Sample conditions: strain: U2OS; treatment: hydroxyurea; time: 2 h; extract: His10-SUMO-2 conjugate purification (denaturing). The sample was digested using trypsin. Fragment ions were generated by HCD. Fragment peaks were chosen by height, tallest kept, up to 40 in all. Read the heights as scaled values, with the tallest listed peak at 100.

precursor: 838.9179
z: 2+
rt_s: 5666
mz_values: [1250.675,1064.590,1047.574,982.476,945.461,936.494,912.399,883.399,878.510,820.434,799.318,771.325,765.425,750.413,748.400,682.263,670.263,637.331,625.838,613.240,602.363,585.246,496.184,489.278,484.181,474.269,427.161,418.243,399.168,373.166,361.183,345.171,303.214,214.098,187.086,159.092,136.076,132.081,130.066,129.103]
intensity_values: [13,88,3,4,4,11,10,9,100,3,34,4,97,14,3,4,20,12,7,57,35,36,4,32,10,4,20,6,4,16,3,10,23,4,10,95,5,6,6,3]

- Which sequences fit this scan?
  [Gln->pyro-Glu]-QEWWWLYIADRK
Conf.: secure
Not ruled out: none close

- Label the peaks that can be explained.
  878.510  y7
765.425  y6
159.092  Imm-W
1064.590  y8
613.240  b4
585.246  a4
602.363  y5
799.318  b5
489.278  y4
303.214  y2
427.161  b3
373.166  internal-WW
1250.675  y9
912.399  b6
345.171  internal-WW-CO
625.838  y9++
418.243  y3
136.076  Imm-Y
771.325  a5
399.168  a3
748.400  y6-NH3
129.103  y1-H2O

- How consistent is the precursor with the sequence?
  The computed m/z is 838.9146; the error is therefore +3.9 ppm.

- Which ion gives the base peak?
  m/z: 878.510 | Ion: y7 | Description: the last 7 residues (LYIADRK), charge 1+